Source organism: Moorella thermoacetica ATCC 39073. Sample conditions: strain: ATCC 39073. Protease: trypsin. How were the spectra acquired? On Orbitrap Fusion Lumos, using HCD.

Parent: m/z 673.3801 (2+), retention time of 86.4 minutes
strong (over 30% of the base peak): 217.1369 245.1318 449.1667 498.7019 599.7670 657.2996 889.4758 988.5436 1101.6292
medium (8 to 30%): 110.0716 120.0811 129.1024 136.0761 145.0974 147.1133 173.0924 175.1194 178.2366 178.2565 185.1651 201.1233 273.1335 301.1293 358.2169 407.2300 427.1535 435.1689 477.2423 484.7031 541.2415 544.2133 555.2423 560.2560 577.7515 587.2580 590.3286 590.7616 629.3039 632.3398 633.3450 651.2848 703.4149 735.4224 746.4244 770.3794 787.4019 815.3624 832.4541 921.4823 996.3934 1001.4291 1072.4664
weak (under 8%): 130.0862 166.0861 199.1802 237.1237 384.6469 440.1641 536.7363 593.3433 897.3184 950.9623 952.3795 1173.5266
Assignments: y1 +R 175.1194; y4 +NTS 477.2423; y5 +I 590.3286; y6 +L 703.4149; y7 +E 832.4541; y8 +G 889.4758; y9 +V 988.5436; y10 +I 1101.6292; b2 +ML 245.1318; b3 +I 358.2169; a2 217.1369
Best match: MLIVGELINTSR
Reliability: very high, 99%
Mods: none | Explained intensity: 33% | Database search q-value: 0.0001 | Precursor neutral mass: 1344.746 Da